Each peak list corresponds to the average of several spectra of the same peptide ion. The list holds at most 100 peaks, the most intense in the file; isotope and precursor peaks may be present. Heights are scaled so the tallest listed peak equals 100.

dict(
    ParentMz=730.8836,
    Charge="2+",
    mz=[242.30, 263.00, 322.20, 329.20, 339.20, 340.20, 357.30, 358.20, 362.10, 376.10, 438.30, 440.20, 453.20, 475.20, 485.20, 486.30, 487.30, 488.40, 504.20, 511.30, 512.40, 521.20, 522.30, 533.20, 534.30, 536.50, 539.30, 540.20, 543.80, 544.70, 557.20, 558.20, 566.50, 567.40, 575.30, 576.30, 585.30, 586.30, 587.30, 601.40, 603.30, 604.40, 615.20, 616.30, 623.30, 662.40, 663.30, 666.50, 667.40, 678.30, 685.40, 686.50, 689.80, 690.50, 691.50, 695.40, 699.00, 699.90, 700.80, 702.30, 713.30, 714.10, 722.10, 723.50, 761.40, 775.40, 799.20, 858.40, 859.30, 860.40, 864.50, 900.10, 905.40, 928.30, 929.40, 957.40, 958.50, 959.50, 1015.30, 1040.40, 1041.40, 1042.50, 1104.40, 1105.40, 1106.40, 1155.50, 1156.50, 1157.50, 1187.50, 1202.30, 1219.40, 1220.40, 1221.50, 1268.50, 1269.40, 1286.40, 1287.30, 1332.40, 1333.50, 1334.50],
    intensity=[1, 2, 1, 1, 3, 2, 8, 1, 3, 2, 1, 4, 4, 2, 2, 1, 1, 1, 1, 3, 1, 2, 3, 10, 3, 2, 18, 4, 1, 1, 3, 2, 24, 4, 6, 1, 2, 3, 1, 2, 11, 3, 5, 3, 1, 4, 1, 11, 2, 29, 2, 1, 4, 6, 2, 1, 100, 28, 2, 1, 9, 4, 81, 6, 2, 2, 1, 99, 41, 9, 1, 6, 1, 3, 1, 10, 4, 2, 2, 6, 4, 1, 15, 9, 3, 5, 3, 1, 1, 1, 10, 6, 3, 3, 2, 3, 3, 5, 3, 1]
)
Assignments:
y4	533.20
y5	662.40
y7	858.40
y8	957.40
y9	1104.40
y10	1219.40
y11^2	666.50
b3	357.30
b5	603.30
b8	928.30
b11	1286.40
b3-18	339.20
b5-18	585.30
b5-17	586.30
b11-18	1268.50
a5	575.30
precursor-18^2	722.10
b3 M+1	358.20
y4 M+1	534.30
b5-17 M+1	587.30
b5 M+1	604.40
y5 M+1	663.30
y7 M+1	859.30
b8 M+1	929.40
y8 M+1	958.50
y9 M+1	1105.40
y10 M+1	1220.40
b11 M+1	1287.30
Best match: KLDM[Oxidation]VPVEC[Carbamidomethyl]VVR [99%]
Chemical formula: C62H109N17O19S2; Explained intensity: 49%; Protein: Phosphoribosylaminoimidazole-succinocarboxamide synthase (purC, P0A7D7); Taxon: Escherichia coli

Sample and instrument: Species sampled: Escherichia coli. The fragments were produced by CID. Fragments were measured at unit resolution, so match them within 0.5 m/z.